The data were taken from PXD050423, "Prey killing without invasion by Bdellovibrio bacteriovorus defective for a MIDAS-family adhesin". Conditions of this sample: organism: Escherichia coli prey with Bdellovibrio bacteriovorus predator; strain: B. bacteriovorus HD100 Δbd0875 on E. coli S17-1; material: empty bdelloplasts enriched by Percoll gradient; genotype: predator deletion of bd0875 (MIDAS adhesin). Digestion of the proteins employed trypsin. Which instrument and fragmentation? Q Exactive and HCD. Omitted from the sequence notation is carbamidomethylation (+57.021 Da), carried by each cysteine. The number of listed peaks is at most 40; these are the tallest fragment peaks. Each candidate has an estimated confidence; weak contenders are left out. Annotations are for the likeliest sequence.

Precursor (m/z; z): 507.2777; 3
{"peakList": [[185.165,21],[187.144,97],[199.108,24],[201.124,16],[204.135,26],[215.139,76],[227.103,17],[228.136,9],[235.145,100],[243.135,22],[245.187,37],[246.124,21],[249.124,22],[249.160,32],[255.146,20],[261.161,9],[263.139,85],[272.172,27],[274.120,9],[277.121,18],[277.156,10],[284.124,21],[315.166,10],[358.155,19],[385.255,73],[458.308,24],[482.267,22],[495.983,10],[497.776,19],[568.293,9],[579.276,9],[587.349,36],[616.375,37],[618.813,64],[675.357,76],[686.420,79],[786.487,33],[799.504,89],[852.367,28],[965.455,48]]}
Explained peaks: 675.36: y12++, 385.26: y3, 618.81: y11++, 272.17: y2, 482.27: y4-H2O, 255.15: y2-NH3, 579.28: b6, 568.29: y10++
Top hit: AVITGDVTQIDLPR + a sodium ion in place of a proton (+21.982 Da) (site open)
Match confidence: tentative